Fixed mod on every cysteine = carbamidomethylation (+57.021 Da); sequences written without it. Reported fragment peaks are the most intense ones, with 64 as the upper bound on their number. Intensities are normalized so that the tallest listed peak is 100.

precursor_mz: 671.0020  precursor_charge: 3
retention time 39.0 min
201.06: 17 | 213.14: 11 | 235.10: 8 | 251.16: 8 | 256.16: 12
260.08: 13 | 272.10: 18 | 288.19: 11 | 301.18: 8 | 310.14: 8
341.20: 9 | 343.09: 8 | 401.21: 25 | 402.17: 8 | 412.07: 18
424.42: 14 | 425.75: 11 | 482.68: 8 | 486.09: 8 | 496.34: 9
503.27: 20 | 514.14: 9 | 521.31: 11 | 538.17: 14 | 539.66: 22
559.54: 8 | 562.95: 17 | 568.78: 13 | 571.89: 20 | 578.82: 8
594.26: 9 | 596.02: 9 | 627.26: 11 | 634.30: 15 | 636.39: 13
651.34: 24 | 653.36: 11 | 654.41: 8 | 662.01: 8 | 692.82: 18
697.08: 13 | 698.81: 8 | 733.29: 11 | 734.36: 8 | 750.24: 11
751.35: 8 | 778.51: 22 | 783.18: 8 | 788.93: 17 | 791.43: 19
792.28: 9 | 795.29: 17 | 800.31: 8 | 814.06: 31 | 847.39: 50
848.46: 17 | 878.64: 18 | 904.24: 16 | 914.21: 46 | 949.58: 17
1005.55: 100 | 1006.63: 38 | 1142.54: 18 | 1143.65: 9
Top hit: LAAEAYSYHPLYEIQSR
ID confidence: 99%
Molecular formula: C92H135N23O28
Precursor error: -0.3 ppm
Explained intensity: 41%
Cleavages seen: 11 of 16
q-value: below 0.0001
Protein: Plipastatin synthase subunit D (ppsD, P94459)
Residues: 322-338
Taxon: Bacillus subtilis
Residues whose order the peaks leave open: P10-L11, Y12-E13, I14-R17
What each peak is:
- 256.16: b(3)
- 310.14: b(6)²⁺
- 503.27: y(4)
- 562.95: y(9)-H2O²⁺
- 571.89: y(9)²⁺
- 653.36: y(10)²⁺
- 697.08: y(11)²⁺
- 778.51: y(12)²⁺
- 795.29: y(6)
- 814.06: y(13)²⁺
- 878.64: y(14)²⁺
- 914.21: y(15)²⁺
- 949.58: y(16)²⁺
- 1005.55: y(8)
- 1006.63: y(8) M+1
- 1142.54: y(9)
- 1143.65: y(9) M+1

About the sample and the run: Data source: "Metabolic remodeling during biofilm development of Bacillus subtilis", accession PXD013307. Sample organism: Bacillus subtilis subsp. subtilis NCIB 3610 = ATCC 6051 = DSM 10. Conditions of this sample: strain: NCIB 3610; material: pellicle biofilm cells; time: 32 h. Proteins were digested with trypsin. Fragmentation used: HCD. Fragment tolerance: 0.5 m/z.